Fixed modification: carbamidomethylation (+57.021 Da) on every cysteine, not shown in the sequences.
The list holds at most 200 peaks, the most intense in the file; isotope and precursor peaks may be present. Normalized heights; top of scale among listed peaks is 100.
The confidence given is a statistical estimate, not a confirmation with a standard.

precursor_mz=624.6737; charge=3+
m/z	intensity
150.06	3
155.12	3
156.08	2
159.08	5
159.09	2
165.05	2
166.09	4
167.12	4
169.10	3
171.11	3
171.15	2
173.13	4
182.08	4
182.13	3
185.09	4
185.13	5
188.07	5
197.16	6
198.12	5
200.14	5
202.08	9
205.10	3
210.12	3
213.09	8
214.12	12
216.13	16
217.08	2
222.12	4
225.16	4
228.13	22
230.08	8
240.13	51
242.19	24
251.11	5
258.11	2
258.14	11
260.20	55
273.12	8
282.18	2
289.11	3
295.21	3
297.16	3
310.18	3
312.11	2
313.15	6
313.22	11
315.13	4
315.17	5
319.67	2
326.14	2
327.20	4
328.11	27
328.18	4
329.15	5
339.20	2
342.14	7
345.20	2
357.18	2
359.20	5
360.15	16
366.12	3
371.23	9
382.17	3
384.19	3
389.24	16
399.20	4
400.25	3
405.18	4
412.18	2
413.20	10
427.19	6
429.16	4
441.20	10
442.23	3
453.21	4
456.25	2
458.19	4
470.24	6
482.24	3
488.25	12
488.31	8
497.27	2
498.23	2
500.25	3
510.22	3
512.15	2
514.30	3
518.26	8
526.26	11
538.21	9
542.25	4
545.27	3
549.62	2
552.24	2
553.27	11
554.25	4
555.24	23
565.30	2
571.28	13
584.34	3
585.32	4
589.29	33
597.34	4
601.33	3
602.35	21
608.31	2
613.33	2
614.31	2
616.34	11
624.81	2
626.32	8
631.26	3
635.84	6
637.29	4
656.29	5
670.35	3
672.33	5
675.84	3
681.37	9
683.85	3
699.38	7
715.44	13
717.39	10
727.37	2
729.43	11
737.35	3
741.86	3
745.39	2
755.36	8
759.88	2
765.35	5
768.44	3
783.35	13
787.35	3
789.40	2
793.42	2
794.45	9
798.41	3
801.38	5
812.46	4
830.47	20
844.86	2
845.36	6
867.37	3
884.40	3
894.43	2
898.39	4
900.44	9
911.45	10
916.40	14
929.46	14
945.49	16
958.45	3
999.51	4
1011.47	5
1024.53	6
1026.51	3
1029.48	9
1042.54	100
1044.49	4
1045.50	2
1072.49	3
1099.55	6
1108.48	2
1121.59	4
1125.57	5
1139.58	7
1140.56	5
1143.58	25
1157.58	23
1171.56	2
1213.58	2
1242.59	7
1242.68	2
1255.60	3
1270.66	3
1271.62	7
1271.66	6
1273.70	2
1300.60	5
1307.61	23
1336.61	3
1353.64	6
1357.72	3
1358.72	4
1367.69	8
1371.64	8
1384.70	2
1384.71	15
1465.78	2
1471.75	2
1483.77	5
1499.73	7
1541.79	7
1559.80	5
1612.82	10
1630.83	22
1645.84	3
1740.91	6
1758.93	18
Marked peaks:
  260.20 y2
  389.24 y3
  488.31 y4
  602.35 y5
  715.44 y6
  945.49 y8
  1143.58 y10
  1358.72 y12
  1559.80 y14
  1630.83 y15
  1758.93 y16
  242.19 b2
  313.22 b3
  400.25 b4
  514.30 b5
  601.33 b6
  729.43 b7
  830.47 b8
  1157.58 b11
  1270.66 b12
  635.84 b12(2+)
  1384.71 b13
  1483.77 b14
  1612.82 b15
  1740.91 b16
  371.23 y3-18
  584.34 y5-18
  585.32 y5-17
  1125.57 y10-18
  1541.79 y14-18
  225.16 b2-17
  295.21 b3-18
  497.27 b5-17
  812.46 b8-18
  1139.58 b11-18
  1140.56 b11-17
  1367.69 b13-17
  683.85 b13-18(2+)
  798.41 b15-17(2+)
  1242.68 a12
  159.08 int AS
  185.09 int PD-28
  198.12 int SK-18
  200.14 int KA
  202.08 int SN
  213.09 int PD
  214.12 int NV
  216.13 int SK
  228.13 int IN
  240.13 int EK-18
  258.14 int EK
  273.12 int ASN
  289.11 int SNS
  327.20 int KTP
  328.11 int PDD
  360.15 int ASNS
  429.16 int TPDD
  441.20 int PDDI
  442.23 int KTPD
  456.25 int INVE
  458.19 int DDIN
  555.24 int PDDIN
Match: IKASNSKTPDDINVEKL
Reliability: near certain
Competing matches: n/a
Mods: none | Formula: C80H138N22O29 | Calculated mass: 1871.0000 Da | Precursor mass error: -0.4 ppm | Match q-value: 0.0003

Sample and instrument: Species sampled: Caenorhabditis elegans. Sample details: strain: syp-4::ha(ie29); gfp::cosa-1(meIs8); genotype: HA-tagged SYP-4, GFP-tagged COSA-1; material: meiotic nuclei from germline; time: young adult (48 hours after L1); medium: peptone-enriched nematode growth medium with E. coli OP50; treatment: bait: anti-HA antibody (SYP-4::HA); extract: anti-HA immunoprecipitation, in-gel digestion. The proteins underwent chymotrypsin digestion.